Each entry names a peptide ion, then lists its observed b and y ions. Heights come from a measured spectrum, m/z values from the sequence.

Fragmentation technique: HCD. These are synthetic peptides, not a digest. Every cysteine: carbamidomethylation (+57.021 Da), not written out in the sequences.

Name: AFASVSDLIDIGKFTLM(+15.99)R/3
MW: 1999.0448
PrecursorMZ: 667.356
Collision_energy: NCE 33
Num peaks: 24
175.119 320 y1
219.113 999 b2
290.150 221 b3
377.182 47 b4
434.739 46 y7²⁺
491.281 62 y8²⁺
536.286 95 y4
548.795 137 y9²⁺
605.337 138 y10²⁺
659.356 59 b13²⁺
661.879 175 y11²⁺
683.354 175 y5
719.392 211 y12²⁺
762.908 823 y13²⁺
783.414 89 b15²⁺
811.449 93 y6
812.442 322 y14²⁺
855.958 535 y15²⁺
868.471 326 y7
891.477 898 y16²⁺
904.477 71 b9
981.555 155 y8
1096.582 248 y9
1209.666 140 y10

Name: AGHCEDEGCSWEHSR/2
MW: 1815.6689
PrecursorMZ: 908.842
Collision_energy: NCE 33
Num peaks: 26
175.119 172 y1
262.151 329 y2
266.125 999 b3
399.210 520 y3
426.155 303 b4
528.253 255 y4
555.198 179 b5
670.225 288 b6
714.332 164 y5
776.283 198 y12²⁺
799.268 192 b7
801.364 217 y6
821.786 30 b14²⁺
844.812 834 y13²⁺
856.289 85 b8
873.323 223 y14²⁺
961.394 103 y7
1016.320 57 b9
1018.416 494 y8
1147.458 532 y9
1262.485 376 y10
1289.431 45 b11
1391.528 401 y11
1418.474 82 b12
1551.559 543 y12
1555.532 42 b13

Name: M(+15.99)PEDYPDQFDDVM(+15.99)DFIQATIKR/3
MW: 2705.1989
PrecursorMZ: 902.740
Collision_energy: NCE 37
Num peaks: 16
175.119 642 y1
245.095 250 b2
303.214 164 y2
374.138 163 b3
416.298 113 y3
489.165 434 b4
517.346 332 y4
588.383 663 y5
652.228 650 b5
716.441 999 y6
829.525 695 y7
864.308 130 b7
976.594 483 y8
992.367 109 b8
1091.621 610 y9
1238.656 101 y10

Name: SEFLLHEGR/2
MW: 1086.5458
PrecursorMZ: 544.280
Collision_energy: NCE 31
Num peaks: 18
175.119 55 y1
217.082 719 b2
232.140 251 y2
249.625 144 y4²⁺
306.167 151 y5²⁺
361.183 229 y3
362.709 168 y6²⁺
364.150 643 b3
436.243 441 y7²⁺
477.234 143 b4
498.242 894 y4
500.764 59 y8²⁺
590.318 11 b5
611.326 999 y5
724.410 529 y6
727.377 26 b6
856.420 37 b7
871.478 555 y7

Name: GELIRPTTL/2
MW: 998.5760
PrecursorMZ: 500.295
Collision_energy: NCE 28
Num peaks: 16
132.102 237 y1
187.071 559 b2
233.150 158 y2
300.155 330 b3
384.224 10 b7²⁺
407.263 80 y7²⁺
413.239 46 b4
431.250 167 y4
434.748 42 b8²⁺
569.341 314 b5
587.351 678 y5
666.393 11 b6
700.435 989 y6
767.441 157 b7
813.519 999 y7
868.489 261 b8